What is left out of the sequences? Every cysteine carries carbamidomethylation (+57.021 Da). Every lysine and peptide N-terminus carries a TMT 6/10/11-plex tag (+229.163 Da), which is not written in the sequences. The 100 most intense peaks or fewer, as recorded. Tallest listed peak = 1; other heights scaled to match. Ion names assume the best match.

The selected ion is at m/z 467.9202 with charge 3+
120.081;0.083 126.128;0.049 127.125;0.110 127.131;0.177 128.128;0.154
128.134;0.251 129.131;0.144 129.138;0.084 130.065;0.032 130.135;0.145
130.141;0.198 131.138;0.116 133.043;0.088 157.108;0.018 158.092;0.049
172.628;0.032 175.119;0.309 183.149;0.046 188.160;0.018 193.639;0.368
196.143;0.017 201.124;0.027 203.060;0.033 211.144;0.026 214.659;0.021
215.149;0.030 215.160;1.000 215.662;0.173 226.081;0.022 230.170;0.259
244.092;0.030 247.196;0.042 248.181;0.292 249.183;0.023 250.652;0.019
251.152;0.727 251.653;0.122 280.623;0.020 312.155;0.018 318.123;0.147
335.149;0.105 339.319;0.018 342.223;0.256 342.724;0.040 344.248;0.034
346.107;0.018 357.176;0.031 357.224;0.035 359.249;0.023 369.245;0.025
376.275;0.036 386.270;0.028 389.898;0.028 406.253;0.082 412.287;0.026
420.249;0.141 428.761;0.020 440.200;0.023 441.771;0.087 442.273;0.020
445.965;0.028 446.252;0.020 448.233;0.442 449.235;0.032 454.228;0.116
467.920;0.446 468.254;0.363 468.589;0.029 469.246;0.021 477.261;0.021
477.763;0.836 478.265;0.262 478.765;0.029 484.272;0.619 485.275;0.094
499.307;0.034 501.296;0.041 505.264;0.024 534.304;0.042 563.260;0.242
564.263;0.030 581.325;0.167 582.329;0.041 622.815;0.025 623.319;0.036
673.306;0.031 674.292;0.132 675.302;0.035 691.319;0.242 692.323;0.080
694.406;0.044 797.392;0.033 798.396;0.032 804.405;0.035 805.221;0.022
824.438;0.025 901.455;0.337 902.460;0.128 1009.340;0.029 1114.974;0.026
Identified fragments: y1 +R = 175.119 | y2 +C = 335.149 | y3 +I = 448.233 | y4 +D = 563.260 | y5 +Q = 691.319 | y6 +L = 804.405 | y7 +P = 901.455 | b1 +R = 386.270 | b1 2+ = 193.639 | b2 +D = 501.296 | b2 2+ = 251.152 | b5 2+ +PLQ = 420.249 | b6 2+ +D = 477.763 | b7 2+ +I = 534.304 | y1-H2O = 157.108 | y1-NH3 = 158.092 | y2-NH3 = 318.123 | y5-H2O = 673.306 | y5-NH3 = 674.292 | b2-NH3 = 484.272 | b3-NH3 = 581.325 | b4-NH3 = 694.406 | precursor 3+ = 467.920 | internal PL-CO = 183.149 | internal PL = 211.144 | internal QD = 244.092 | internal LQD = 357.176 | internal DPLQ = 454.228 | C(cam) immonium = 133.043 | intact tag = 230.170 | tag reporter = 126.128 | tag reporter = 127.125 | tag reporter = 127.131 | tag reporter = 128.128 | tag reporter = 128.134 | tag reporter = 129.131 | tag reporter = 129.138 | tag reporter = 130.135 | tag reporter = 130.141 | tag reporter = 131.138 | b2 2+ iso1 = 251.653 | y3 iso1 = 449.235 | precursor 3+ iso1 = 468.254 | precursor 3+ iso2 = 468.589 | b6 2+ iso1 = 478.265 | b6 2+ iso2 = 478.765 | b2-NH3 iso1 = 485.275 | y4 iso1 = 564.263 | b3-NH3 iso1 = 582.329 | y5 iso1 = 692.323 | y7 iso1 = 902.460
Putative peptide: RDPLQDICR
Posterior probability: 99%
Modified residues: only the fixed ones; Elemental formula: C55[13C]4H101N18[15N]O18S; Theoretical neutral mass: 1400.7397 Da; Mass error: -0.7 ppm; Bonds covered: 8 of 8; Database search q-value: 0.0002; Neutral mass: 1400.739 Da

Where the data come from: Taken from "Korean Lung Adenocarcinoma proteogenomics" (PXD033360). Organism: Homo sapiens. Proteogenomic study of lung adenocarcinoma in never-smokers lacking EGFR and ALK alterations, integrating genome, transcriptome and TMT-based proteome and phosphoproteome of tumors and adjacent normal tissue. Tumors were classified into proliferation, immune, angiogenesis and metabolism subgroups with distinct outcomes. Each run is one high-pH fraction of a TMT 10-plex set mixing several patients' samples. Experimental condition: material: lung tissue; clinical group: never-smoker lung adenocarcinoma without EGFR or ALK alteration; extract: tryptic peptides, high-pH reversed-phase fraction, global proteome; fraction: 3. Proteins were proteolysed with trypsin. Note that the data were acquired on Q Exactive with HCD fragmentation.